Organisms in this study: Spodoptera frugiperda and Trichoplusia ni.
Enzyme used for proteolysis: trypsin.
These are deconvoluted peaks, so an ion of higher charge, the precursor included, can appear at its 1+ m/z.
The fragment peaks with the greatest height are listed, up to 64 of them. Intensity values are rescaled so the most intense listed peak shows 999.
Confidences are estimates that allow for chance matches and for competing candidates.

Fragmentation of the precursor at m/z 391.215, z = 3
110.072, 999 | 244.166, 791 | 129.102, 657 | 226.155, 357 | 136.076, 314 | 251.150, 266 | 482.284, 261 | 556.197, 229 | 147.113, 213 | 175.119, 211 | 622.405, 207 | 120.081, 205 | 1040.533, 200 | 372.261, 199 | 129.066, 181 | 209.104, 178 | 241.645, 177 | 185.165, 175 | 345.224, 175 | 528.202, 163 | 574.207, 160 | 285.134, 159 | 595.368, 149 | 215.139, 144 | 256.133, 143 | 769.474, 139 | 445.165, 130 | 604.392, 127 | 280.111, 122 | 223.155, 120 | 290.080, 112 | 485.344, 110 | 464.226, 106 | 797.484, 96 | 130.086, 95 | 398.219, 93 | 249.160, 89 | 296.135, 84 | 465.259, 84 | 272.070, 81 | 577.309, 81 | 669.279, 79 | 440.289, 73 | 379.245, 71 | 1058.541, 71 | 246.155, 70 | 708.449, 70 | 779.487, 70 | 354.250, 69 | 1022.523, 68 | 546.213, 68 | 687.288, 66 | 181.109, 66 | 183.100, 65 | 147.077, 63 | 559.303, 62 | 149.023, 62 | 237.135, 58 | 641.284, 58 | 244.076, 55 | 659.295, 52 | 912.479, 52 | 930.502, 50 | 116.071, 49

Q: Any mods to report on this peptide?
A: Yes. What should be reported: carbamidomethylation on C3.

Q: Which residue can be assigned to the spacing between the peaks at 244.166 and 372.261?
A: Gap of 128.095 observed, consistent with residue mass 128.095 for lysine (K).

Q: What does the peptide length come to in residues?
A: Length: 9 residues.

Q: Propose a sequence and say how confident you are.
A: IEC[Carbamidomethyl]FHIKPK
Match confidence: 99%

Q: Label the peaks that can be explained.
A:
y(1): 147.11
y(2): 244.17
y(3): 372.26
y(4): 485.34
y(5): 622.41
y(6): 769.47
y(7)^2: 465.26
y(8): 1058.54
b(5): 687.29
y(1)-H2O: 129.10
y(1)-NH3: 130.09
y(2)-H2O: 226.16
y(3)-H2O: 354.25
y(7)-NH3: 912.48
y(8)-H2O: 1040.53
b(5)-H2O: 669.28
a(2): 215.14
a(5): 659.30
internal-HIK: 379.25
internal-FHI: 398.22
internal-C[Carbamidomethyl]FH: 445.17
internal-EC[Carbamidomethyl]FH: 574.21
imm H: 110.07
imm F: 120.08

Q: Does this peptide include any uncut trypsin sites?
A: No missed cleavages.

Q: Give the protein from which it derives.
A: Ethanolaminephosphotransferase 1 (LOC118265622, A0A2H1V6D9, Spodoptera frugiperda), residues 375 to 383 (shared; other genes: 2).